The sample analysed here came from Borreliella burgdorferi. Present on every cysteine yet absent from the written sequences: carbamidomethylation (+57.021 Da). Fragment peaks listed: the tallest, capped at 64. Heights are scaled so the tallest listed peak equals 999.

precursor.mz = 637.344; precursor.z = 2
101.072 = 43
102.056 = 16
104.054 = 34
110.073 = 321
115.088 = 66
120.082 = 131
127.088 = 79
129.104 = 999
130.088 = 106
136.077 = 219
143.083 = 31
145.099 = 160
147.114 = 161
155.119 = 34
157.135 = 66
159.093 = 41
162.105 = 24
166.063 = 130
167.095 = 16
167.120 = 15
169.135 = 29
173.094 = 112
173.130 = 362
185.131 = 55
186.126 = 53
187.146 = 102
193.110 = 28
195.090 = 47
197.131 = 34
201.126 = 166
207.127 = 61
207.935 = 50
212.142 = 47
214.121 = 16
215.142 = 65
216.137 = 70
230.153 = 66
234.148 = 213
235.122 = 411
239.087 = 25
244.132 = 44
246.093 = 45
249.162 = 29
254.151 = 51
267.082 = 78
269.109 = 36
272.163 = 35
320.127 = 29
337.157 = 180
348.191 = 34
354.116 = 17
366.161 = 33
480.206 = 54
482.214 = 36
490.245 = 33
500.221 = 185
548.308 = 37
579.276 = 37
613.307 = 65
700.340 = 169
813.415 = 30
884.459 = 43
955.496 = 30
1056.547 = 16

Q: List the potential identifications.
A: KIY(+79.97)KISLNSK
Match probability: 99%

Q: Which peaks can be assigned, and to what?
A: 129.104 y1-H2O, 130.088 y1-NH3, 136.077 immonium Y, 147.114 y1, 216.137 y2-H2O, 234.148 y2, 348.191 y3, 548.308 y5, 613.307 b4

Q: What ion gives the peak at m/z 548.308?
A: The peak at m/z 548.308 is the ion y5, which here means the last 5 residues (SLNSK), charge 1+.

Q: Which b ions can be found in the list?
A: b4.